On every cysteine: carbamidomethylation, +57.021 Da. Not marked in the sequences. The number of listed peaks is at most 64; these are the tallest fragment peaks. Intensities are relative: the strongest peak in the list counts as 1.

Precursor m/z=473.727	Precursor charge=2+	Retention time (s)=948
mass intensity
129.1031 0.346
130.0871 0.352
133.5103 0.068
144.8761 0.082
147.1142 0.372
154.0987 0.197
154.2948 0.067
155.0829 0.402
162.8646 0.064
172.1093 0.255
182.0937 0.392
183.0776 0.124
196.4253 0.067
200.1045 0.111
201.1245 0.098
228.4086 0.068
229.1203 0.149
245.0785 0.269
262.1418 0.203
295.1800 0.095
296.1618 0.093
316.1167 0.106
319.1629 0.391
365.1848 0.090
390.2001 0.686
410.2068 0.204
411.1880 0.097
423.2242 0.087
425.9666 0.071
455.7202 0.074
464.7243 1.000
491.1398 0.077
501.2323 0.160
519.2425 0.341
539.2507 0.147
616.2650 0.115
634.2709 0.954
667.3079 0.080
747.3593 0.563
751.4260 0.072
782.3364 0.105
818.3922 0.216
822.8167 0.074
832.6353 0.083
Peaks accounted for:
y1	147.11
y2	262.14
y3	319.16
y4	390.20
y5	519.24
y6	634.27
y7	747.36
y8	818.39
b2	200.10
y1-H2O	129.10
y1-NH3	130.09
y5-H2O	501.23
y6-H2O	616.27
b2-H2O	182.09
b2-NH3	183.08
b3-H2O	295.18
b3-NH3	296.16
b4-H2O	410.21
b4-NH3	411.19
b5-H2O	539.25
b7-H2O	667.31
b8-H2O	782.34
a2	172.11
precursor-H2O++	464.72
int(LD-CO)	201.12
int(LD)	229.12
int(DE)	245.08
int(DEA)	316.12
Candidate sequences:
* QALDEAGDK | 99%
Calculated mass: 945.4403 Da
Order taken from the database: none

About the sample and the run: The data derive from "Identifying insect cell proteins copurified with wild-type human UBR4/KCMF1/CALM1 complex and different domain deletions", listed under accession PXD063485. organism=Trichoplusia ni. Sample conditions: strain: High Five cells; material: purified recombinant human UBR4/KCMF1/CALM1 complex with copurified insect proteins; extract: HisTrap affinity and size-exclusion purification. The protein sample was treated with trypsin for digestion. Fragmentation: HCD; instrument: Orbitrap Exploris 480.